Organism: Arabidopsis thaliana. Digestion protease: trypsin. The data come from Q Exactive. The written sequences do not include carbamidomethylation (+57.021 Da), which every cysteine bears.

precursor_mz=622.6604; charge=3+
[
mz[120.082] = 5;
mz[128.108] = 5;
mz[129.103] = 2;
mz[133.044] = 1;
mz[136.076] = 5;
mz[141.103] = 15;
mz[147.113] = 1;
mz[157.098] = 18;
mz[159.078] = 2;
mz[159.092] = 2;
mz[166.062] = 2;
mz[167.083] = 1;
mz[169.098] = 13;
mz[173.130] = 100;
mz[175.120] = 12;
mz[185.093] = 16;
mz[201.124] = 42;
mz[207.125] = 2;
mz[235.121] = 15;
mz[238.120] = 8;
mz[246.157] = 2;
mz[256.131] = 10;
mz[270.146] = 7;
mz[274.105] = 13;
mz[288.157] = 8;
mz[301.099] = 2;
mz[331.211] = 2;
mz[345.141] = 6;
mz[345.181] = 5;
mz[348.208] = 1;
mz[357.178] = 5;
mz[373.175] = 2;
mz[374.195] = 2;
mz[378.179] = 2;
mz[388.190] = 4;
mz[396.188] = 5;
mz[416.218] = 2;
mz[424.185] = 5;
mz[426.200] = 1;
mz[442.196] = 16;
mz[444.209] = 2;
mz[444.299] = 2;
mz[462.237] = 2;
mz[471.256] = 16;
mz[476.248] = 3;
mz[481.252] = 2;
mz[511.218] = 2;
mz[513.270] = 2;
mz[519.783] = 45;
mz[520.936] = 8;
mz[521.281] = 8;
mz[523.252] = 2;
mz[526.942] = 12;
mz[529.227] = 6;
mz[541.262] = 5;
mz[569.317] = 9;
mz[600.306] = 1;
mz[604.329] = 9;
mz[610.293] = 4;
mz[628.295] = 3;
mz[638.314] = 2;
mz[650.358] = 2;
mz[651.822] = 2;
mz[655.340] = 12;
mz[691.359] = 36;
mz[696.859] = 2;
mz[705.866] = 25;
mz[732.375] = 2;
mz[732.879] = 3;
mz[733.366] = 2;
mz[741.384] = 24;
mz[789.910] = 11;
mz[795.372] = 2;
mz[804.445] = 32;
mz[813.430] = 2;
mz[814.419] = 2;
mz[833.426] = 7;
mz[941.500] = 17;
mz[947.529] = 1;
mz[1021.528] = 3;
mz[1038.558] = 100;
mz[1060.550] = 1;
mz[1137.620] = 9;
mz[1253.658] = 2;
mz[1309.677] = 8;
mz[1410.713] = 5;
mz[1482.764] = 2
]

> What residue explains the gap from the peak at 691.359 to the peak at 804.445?
Spacing 113.086 -> leucine or isoleucine (L/I), residue mass 113.084.

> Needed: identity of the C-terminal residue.
Residue: arginine (R).

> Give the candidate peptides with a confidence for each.
SISPATGDVPHLSCLGVR
Confidence: 0.99

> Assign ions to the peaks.
129.10,GV-CO internal
133.04,immonium C(cam)
141.10,PA-CO internal
157.10,GV internal
159.08,TG internal
167.08,SP-H2O internal
169.10,PA internal
173.13,a2
175.12,y1
185.09,SP internal
201.12,b2
207.13,PH-CO internal
235.12,PH internal
238.12,SPA-H2O internal
256.13,SPA internal
270.15,b3-H2O
274.11,TGD internal
288.16,b3
331.21,y3
345.14,ATGD internal
348.21,PHL internal
357.18,SPAT internal
373.18,TGDV internal
442.20,PATGD internal
444.30,y4
471.26,y8^2
519.78,y9^2
526.94,y15^3
541.26,PATGDV internal
569.32,y10^2
604.33,y5
655.34,y12^2
691.36,y6
696.86,y13-H2O^2
705.87,y13^2
732.38,y14-H2O^2
732.88,y14-H2O^2 M+1
741.38,y14^2
789.91,y15^2
804.45,y7
833.43,y16^2
941.50,y8
1021.53,y9-NH3
1038.56,y9
1137.62,y10
1309.68,y12
1410.71,y13